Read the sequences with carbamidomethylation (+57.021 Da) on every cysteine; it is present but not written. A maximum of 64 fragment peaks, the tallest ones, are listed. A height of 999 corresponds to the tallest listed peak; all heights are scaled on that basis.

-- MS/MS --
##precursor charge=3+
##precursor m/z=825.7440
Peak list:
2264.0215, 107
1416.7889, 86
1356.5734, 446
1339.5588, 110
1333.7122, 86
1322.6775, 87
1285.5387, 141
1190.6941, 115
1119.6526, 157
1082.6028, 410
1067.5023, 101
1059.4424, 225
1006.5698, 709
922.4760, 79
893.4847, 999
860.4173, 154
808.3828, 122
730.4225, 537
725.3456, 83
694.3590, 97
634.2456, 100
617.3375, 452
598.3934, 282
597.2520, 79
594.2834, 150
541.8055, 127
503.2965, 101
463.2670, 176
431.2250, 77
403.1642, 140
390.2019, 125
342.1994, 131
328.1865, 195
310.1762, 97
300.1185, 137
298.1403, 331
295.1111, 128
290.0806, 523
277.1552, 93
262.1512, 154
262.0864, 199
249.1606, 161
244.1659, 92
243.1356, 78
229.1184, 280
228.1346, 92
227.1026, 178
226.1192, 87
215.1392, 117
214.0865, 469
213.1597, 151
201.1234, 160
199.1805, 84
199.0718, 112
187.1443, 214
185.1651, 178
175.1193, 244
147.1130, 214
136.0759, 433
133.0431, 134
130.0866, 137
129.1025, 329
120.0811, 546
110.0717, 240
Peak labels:
133.0431  a1
136.0759  immonium Y
175.1193  y1
201.1234  int. ID-CO
215.1392  int. EI-CO
227.1026  int. PE
228.1346  int. LN
229.1184  int. ID
243.1356  int. EI
249.1606  int. LY-CO
262.0864  a2
262.1512  y2
277.1552  int. LY
290.0806  b2
298.1403  int. PEA
300.1185  int. PSD
403.1642  b3
503.2965  y4
597.2520  int. PSDPEA
617.3375  y5
730.4225  y6
893.4847  y7
1006.5698  y8
1059.4424  b9
1119.6526  y9
1190.6941  y10
1285.5387  b11
1339.5588  b12-NH3
1356.5734  b12
1416.7889  y12
Likeliest peptide: CEIDNKPSDPEAILYLNLQSR
Match probability: 99%
Lower-ranked matches: none
Modified residues: only the fixed ones
Mass error: -0.4 ppm
Share of listed intensity explained: 57%

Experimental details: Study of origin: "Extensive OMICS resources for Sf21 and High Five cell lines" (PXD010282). Species listed for the study: Spodoptera frugiperda and Trichoplusia ni. Conditions of this sample: strain: Sf21; material: cells; extract: tryptic peptides, high pH reversed-phase prefractionated; method: MaxQuant Andromeda peak list, HCD FTMS. The protease used was trypsin. Charge deconvolution was applied to those fragments whose charge was readable.